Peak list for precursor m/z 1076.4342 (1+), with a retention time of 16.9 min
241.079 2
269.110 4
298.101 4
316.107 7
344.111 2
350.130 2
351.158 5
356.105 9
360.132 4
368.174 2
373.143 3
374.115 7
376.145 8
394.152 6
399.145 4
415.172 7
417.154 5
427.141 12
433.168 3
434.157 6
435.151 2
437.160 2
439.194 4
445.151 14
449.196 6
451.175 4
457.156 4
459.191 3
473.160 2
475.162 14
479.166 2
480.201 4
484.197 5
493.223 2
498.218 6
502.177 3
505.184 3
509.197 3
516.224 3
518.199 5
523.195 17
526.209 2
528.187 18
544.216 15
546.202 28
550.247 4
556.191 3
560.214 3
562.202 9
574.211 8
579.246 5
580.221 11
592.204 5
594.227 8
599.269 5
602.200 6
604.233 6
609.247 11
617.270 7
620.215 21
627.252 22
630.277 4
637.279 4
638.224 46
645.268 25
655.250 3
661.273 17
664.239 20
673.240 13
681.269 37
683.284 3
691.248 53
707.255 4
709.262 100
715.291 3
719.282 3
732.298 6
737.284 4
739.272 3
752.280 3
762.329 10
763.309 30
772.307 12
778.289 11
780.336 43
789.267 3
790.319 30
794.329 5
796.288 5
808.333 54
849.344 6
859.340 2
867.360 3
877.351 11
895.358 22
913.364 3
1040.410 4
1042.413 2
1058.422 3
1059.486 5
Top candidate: YTEEDAVSY
Conf.: 99%
Precursor error: -7.1 ppm | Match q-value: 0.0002 | Source protein: cAMP-dependent protein kinase type I-beta regulatory subunit (PRKAR1B, P31321) | Organism: Homo sapiens | Observed mass: 1075.427 Da | Residues the ladder does not order: T2-E3
Peak annotations:
* 269.11 = y2+
* 298.10 = int EDA-H2O
* 316.11 = int EDA
* 356.11 = int EED-H2O
* 360.13 = int TEE
* 368.17 = y3+
* 374.12 = int EED
* 394.15 = b3+
* 415.17 = int EDAV
* 445.15 = int EEDA
* 475.16 = int TEED
* 505.18 = b4-H2O+
* 523.20 = b4+
* 620.22 = b5-H2O+
* 638.22 = b5+
* 681.27 = a6+
* 683.28 = y6+
* 691.25 = b6-H2O+
* 709.26 = b6+
* 780.34 = a7+
* 790.32 = b7-H2O+
* 794.33 = y7-H2O+
* 808.33 = b7+
* 867.36 = a8+
* 877.35 = b8-H2O+
* 895.36 = b8+
* 913.36 = y8+
* 1058.42 = prec-H2O+

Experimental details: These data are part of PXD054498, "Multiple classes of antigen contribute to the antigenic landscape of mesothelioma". Sample species: Homo sapiens. Sample conditions: material: pleural effusion cells; clinical group: epithelioid malignant pleural mesothelioma; extract: HLA class I peptides (W6/32 immunoprecipitation). Proteolytic digestion was not part of the sample preparation. Instrument used: Bruker Daltonics timsTOF series.